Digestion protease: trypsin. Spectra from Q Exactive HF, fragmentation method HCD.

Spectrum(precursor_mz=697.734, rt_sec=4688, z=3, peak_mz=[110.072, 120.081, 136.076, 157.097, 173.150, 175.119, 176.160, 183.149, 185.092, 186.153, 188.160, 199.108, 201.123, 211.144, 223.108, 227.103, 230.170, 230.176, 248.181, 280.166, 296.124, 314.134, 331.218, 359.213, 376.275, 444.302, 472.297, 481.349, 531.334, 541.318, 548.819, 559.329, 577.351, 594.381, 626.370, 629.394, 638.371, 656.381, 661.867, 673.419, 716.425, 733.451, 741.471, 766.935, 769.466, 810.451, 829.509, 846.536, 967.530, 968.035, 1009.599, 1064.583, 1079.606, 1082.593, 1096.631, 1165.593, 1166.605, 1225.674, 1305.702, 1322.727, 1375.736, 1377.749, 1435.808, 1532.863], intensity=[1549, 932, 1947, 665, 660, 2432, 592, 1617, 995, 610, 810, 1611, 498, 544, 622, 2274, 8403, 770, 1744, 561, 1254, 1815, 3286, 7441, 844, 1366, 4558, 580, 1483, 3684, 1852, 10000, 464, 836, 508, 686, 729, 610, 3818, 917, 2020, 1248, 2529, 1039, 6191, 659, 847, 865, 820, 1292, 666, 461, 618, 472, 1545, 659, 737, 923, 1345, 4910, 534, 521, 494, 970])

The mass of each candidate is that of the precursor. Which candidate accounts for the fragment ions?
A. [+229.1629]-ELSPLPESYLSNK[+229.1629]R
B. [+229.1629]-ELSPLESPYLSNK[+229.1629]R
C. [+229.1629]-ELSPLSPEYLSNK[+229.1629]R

A ([+229.1629]-ELSPLPESYLSNK[+229.1629]R).

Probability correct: 99%
What each peak is:
* 175.119 = y1
* 733.451 = y4
* 846.536 = y5
* 1009.599 = y6
* 1096.631 = y7
* 548.819 = y7++
* 1225.674 = y8
* 1322.727 = y9
* 661.867 = y9++
* 1435.808 = y10
* 1532.863 = y11
* 766.935 = y11++
* 810.451 = y12++
* 359.213 = b1
* 472.297 = b2
* 559.329 = b3
* 656.381 = b4
* 769.466 = b5
* 1082.593 = b8
* 629.394 = y3-NH3
* 716.425 = y4-NH3
* 829.509 = y5-NH3
* 1079.606 = y7-NH3
* 1305.702 = y9-NH3
* 541.318 = b3-H2O
* 638.371 = b4-H2O
* 1064.583 = b8-H2O
* 331.218 = a1
* 444.302 = a2
* 531.334 = a3
* 741.471 = a5
* 157.097 = int. SP-CO
* 183.149 = int. PL-CO
* 185.092 = int. SP
* 199.108 = int. PE-CO
* 201.123 = int. LS
* 211.144 = int. PL
* 227.103 = int. PE
* 296.124 = int. PES-H2O
* 314.134 = int. PES
* 136.076 = immonium Y
* 230.170 = intact tag